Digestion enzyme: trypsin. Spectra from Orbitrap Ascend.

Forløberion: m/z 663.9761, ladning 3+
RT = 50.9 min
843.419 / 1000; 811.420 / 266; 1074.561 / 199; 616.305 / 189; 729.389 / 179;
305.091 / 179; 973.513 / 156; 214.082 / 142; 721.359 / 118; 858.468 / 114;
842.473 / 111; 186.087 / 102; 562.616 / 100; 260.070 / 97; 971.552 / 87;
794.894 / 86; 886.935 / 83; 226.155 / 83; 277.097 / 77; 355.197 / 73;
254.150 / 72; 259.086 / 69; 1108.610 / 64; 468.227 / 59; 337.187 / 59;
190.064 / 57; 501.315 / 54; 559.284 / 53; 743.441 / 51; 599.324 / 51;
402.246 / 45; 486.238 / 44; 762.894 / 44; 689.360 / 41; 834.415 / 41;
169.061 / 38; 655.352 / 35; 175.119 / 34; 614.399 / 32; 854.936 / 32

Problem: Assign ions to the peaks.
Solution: 175.119: y1 +R; 402.246: y3 +VQ; 501.315: y4 +V; 614.399: y5 +I; 743.441: y6 +E; 858.468: y7 +D; 971.552: y8 +L; 1108.610: y9 +H; 721.359: y12(2+) +GM(+15.99)E; 794.894: y13(2+) +F; 843.419: y14(2+) +P; 562.616: y14(3+); 886.935: y15(2+) +S; 305.091: b2 +(+57.02)-C(+57.02)S; 689.360: y12-64(2+); 762.894: y13-64(2+); 811.420: y14-64(2+); 834.415: y14-18(2+); 854.936: y15-64(2+); 190.064: a1; 277.097: a2

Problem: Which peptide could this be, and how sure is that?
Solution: {"(+57.02)-C(+57.02)SPFGM(+15.99)EHLDEIVVQR": "good, 90%"}